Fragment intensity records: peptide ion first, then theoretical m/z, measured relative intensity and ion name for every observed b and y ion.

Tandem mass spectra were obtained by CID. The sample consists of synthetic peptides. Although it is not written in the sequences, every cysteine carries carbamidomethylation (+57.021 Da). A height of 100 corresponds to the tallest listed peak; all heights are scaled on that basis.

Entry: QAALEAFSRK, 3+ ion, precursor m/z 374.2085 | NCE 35
147.113 2 y1
152.111 1 y2(2+)
195.627 2 y3(2+)
200.103 2 b2
269.161 15 y4(2+)
271.140 1 b3
303.214 2 y2
304.679 100 y5(2+)
384.224 1 b4
390.246 14 y3
425.743 33 y7(2+)
461.261 57 y8(2+)
487.756 7 b9(2+)
496.780 13 y9(2+)
513.267 3 b5
537.314 13 y4
584.304 1 b6
608.352 5 y5
731.372 1 b7
737.394 1 y6

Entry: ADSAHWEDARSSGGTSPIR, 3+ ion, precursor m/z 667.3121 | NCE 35
274.103 1 b3
288.203 1 y2
315.682 1 y6(2+)
334.643 1 b6(2+)
344.193 1 y7(2+)
345.140 1 b4
385.256 1 y3
387.709 1 y8(2+)
399.164 1 b7(2+)
431.225 1 y9(2+)
456.678 1 b8(2+)
472.288 1 y4
482.199 6 b5
509.275 1 y10(2+)
544.794 100 y11(2+)
573.336 1 y5
602.307 6 y12(2+)
613.763 2 b11(2+)
630.357 1 y6
657.279 2 b12(2+)
685.790 1 b13(2+)
687.378 2 y7
714.300 1 b14(2+)
759.868 40 y14(2+)
764.824 1 b15(2+)
774.410 1 y8
797.321 1 b7
808.340 2 b16(2+)
856.867 1 b17(2+)
861.442 4 y9
863.916 3 y16(2+)
907.432 4 y17(2+)
912.348 36 b8
913.409 15 b18(2+)
983.385 1 b9
1017.544 1 y10
1088.581 1 y11
1139.486 1 b10
1203.608 1 y12
1528.641 1 b15

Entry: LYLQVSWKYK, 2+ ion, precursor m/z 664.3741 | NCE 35
277.155 46 b2
310.176 18 y2
356.195 1 y5(2+)
390.239 11 b3
438.271 11 y3
469.758 4 y7(2+)
509.790 1 b8(2+)
518.297 15 b4
526.300 100 y8(2+)
591.321 3 b9(2+)
607.832 40 y9(2+)
617.366 14 b5
624.350 22 y4
704.398 5 b6
711.382 83 y5
810.451 74 y6
890.477 7 b7
938.509 59 y7
1018.572 5 b8
1051.594 69 y8
1181.635 19 b9
1214.657 2 y9

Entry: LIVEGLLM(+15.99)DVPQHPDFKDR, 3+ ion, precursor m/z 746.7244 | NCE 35
227.175 6 b2
283.158 1 y4(2+)
290.146 1 y2
326.244 4 b3
389.198 3 y6(2+)
418.241 1 y3
455.286 4 b4
457.728 4 y7(2+)
512.308 4 b5
565.309 9 y4
570.283 100 y9(2+)
619.817 28 y10(2+)
625.392 11 b6
677.331 12 y11(2+)
680.336 2 y5
731.392 7 b13(2+)
738.476 12 b7
750.849 2 y12(2+)
777.389 12 y6
779.919 1 b14(2+)
807.391 57 y13(2+)
837.432 2 b15(2+)
863.933 19 y14(2+)
885.511 7 b8
892.443 93 y15(2+)
914.448 5 y7
956.965 79 y16(2+)
975.014 8 b17(2+)
1000.538 8 b9
1042.506 1 y8
1099.607 25 b10
1139.559 4 y9
1196.660 1 b11
1238.628 2 y10
1324.718 1 b12
1353.655 1 y11
1461.777 1 b13
1558.830 1 b14
1820.925 1 b16

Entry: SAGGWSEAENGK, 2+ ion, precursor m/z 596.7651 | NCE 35
159.076 1 b2
204.134 3 y2
216.098 2 b3
273.119 5 b4
318.177 11 y3
324.153 1 y6(2+)
367.669 1 y7(2+)
447.220 12 y4
459.199 21 b5
460.709 9 y8(2+)
489.220 2 y9(2+)
517.731 63 y10(2+)
518.257 63 y5
546.231 6 b6
553.249 6 y11(2+)
647.299 25 y6
675.273 6 b7
734.332 100 y7
746.310 4 b8
875.353 8 b9
920.411 19 y8
977.432 9 y9
989.396 4 b10
1034.454 31 y10
1046.417 2 b11
1105.491 1 y11

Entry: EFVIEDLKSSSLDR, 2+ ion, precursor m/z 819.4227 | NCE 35
277.118 12 b2
290.146 1 y2
376.187 15 b3
396.714 1 y7(2+)
403.230 2 y3
453.256 5 y8(2+)
489.271 6 b4
490.262 10 y4
510.770 4 y9(2+)
531.279 1 b9(2+)
575.291 10 y10(2+)
577.294 23 y5
618.311 5 b11(2+)
618.313 5 b5
631.833 42 y11(2+)
664.326 100 y6
674.853 1 b12(2+)
681.367 38 y12(2+)
732.367 2 b13(2+)
733.340 16 b6
754.901 21 y13(2+)
792.421 56 y7
846.424 12 b7
905.505 53 y8
974.519 3 b8
1020.532 55 y9
1061.551 8 b9
1148.583 2 b10
1149.575 64 y10
1235.615 1 b11
1262.659 35 y11
1348.699 1 b12
1361.727 6 y12
1463.726 11 b13
1508.796 1 y13

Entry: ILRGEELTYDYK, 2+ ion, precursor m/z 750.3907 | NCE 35
227.175 1 b2
310.176 36 y2
349.695 1 b6(2+)
383.277 3 b3
425.203 6 y3
440.298 1 b4
456.761 1 b8(2+)
466.224 1 y7(2+)
538.293 1 b9(2+)
559.256 1 y9(2+)
569.341 6 b5
588.266 6 y4
595.806 5 b10(2+)
637.307 3 y10(2+)
677.338 1 b11(2+)
689.314 6 y5
693.849 1 y11(2+)
698.383 10 b6
802.398 5 y6
811.467 11 b7
912.515 9 b8
931.441 3 y7
1060.483 1 y8
1075.578 12 b9
1117.505 5 y9
1190.605 100 b10
1273.606 1 y10
1353.668 15 b11
1386.690 1 y11

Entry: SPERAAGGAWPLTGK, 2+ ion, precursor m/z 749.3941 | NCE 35
305.182 14 y3
314.135 1 b3
335.169 1 b7(2+)
399.199 1 b9(2+)
415.232 1 y8(2+)
418.266 2 y4
470.236 5 b4
479.261 3 y10(2+)
492.238 4 b10(2+)
515.319 57 y5
540.765 7 b11(2+)
541.273 7 b5
592.830 15 y12(2+)
597.307 5 b12(2+)
612.310 7 b6
647.831 6 b13(2+)
657.352 7 y13(2+)
669.331 4 b7
676.341 5 b14(2+)
701.398 12 y6
726.353 7 b8
772.435 3 y7
797.390 18 b9
829.457 3 y8
886.478 7 y9
957.515 6 y10
983.469 100 b10
1028.552 5 y11
1080.522 2 b11
1184.653 1 y12
1193.606 20 b12
1294.654 11 b13
1313.696 1 y13
1351.675 7 b14

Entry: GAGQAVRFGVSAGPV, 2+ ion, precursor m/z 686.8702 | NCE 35
215.139 24 y2
272.160 33 y3
314.146 2 b4
343.198 7 y4
385.183 4 b5
394.214 1 b8(2+)
430.230 39 y5
445.248 1 y9(2+)
472.259 1 b10(2+)
484.251 10 b6
515.775 1 b11(2+)
529.298 10 y6
530.301 7 y11(2+)
551.294 4 b12(2+)
579.804 12 b13(2+)
586.320 15 y7
594.330 2 y12(2+)
622.841 12 y13(2+)
628.331 17 b14(2+)
640.353 37 b7
658.359 1 y14(2+)
733.388 29 y8
787.421 24 b8
844.442 15 b9
889.489 45 y9
943.511 100 b10
988.557 17 y10
1030.543 31 b11
1059.595 15 y11
1101.580 77 b12
1158.601 63 b13
1187.653 1 y12
1244.675 1 y13
1255.654 1 b14

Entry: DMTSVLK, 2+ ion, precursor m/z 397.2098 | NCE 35
147.113 3 y1
247.075 26 b2
260.197 3 y2
274.176 1 y5(2+)
339.696 2 y6(2+)
348.122 4 b3
359.265 1 y3
435.154 1 b4
446.297 9 y4
534.223 2 b5
547.345 100 y5
647.307 3 b6
678.385 1 y6